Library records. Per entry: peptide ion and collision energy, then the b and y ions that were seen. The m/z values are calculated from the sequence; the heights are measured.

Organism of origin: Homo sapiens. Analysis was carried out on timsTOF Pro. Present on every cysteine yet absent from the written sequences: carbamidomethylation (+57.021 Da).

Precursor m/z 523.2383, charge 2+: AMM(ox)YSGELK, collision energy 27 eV
899.364   45.8 [b8]; 843.392   67.4 [y7]; 696.356   69.6 [y6]; 533.293   100.0 [y5]
446.261   32.1 [y4]; 389.239   61.9 [y3]; 350.120   72.4 [b3]

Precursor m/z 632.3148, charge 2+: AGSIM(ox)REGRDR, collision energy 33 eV
1135.564   36.5 [y9]; 1048.532   100.0 [y8]; 935.448   90.6 [y7]; 818.383   35.9 [b8]
632.318   63.5 [b6]; 632.311   75.9 [y5]; 446.247   36.5 [y3]; 329.182   73.5 [b4]
216.098   56.5 [b3]

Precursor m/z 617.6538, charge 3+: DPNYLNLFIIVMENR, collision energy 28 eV
977.473   47.1 [b8]; 874.482   59.8 [y7]; 830.404   89.6 [b7]; 761.397   100.0 [y6]
717.320   93.1 [b6]; 648.313   94.2 [y5]; 549.245   74.7 [y4]; 418.204   78.2 [y3]

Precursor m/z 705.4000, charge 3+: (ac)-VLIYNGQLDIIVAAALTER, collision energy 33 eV
1284.720   20.0 [b11]; 1171.668   51.9 [y11]; 1171.636   28.8 [b10]; 1058.552   57.5 [b9]
1056.641   69.4 [y10]; 943.557   100.0 [y9]; 943.525   60.0 [b8]; 830.473   83.8 [y8]
830.441   23.1 [b7]; 735.420   73.8 [y14^2+]; 645.361   71.9 [b5]; 586.338   5.6 [y11^2+]
518.293   68.8 [y4]; 472.282   71.9 [y9^2+]

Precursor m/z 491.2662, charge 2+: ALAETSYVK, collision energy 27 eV
910.488   19.1 [y8]; 797.404   100.0 [y7]; 726.367   34.1 [y6]; 597.324   75.7 [y5]
496.277   23.0 [y4]; 409.245   23.8 [y3]; 385.208   13.2 [b4]; 256.166   21.3 [b3]
246.181   18.1 [y2]

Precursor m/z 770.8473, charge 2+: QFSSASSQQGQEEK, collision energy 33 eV
1412.629   40.2 [y13]; 1265.560   28.6 [y12]; 1091.496   48.2 [y10]; 1020.459   80.4 [y9]
933.427   82.1 [y8]; 846.395   67.9 [y7]; 718.337   66.9 [y6]; 695.299   42.8 [b7]
590.278   100.0 [y5]; 521.235   89.3 [b5]; 450.198   62.5 [b4]; 405.198   23.2 [y3]
276.134   86.6 [b2]

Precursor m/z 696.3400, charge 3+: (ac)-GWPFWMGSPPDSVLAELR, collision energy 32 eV
1486.646   3.0 [b13]; 1387.578   31.2 [b12]; 1240.653   14.5 [y12]; 1096.600   15.6 [y10]
902.494   55.3 [y8]; 901.451   11.9 [y16^2+]; 787.467   55.4 [y7]; 716.319   19.4 [b5]
700.435   15.1 [y6]; 601.367   100.0 [y5]; 530.240   22.1 [b4]; 488.283   53.0 [y4]
288.203   5.4 [y2]; 286.119   16.9 [b2]

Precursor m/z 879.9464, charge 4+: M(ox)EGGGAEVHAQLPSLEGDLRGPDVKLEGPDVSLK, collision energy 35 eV
1161.121   11.6 [y22^2+]; 957.525   72.9 [y9]; 955.394   38.7 [b10]; 897.902   69.4 [b18^2+]
884.357   46.2 [b9]; 844.441   69.9 [y8]; 747.298   5.8 [b8]; 715.398   93.1 [y7]
658.377   37.0 [y6]; 648.229   49.1 [b7]; 598.772   55.5 [b12^2+]; 592.848   100.0 [y11^2+]
542.230   33.5 [b11^2+]; 519.187   59.5 [b6]; 446.297   15.0 [y4]; 277.085   64.7 [b2]

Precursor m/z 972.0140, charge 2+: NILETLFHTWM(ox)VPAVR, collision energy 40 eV
571.309   34.6 [b5]; 442.277   39.0 [y4]; 345.224   24.8 [y3]; 341.218   35.2 [b3]
228.134   100.0 [b2]

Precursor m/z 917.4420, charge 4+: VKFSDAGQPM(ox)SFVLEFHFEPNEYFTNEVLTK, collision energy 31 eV
1277.091   38.2 [b22^2+]; 1107.022   39.5 [b19^2+]; 951.515   80.9 [y8]; 930.468   91.5 [b9]
833.415   30.3 [b8]; 804.446   45.4 [y7]; 762.382   43.4 [b14^2+]; 727.862   60.5 [y12^2+]
705.840   70.4 [b13^2+]; 703.398   55.3 [y6]; 557.793   64.5 [y9^2+]; 460.313   100.0 [y4]

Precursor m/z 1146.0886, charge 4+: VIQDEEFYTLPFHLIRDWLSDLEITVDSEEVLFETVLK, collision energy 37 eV
1430.713   64.0 [b23^2+]; 1206.662   29.7 [y10]; 1077.619   52.0 [y9]; 948.576   19.4 [y8]
849.508   45.7 [y7]; 736.424   100.0 [y6]; 589.356   21.7 [y5]; 460.313   40.0 [y4]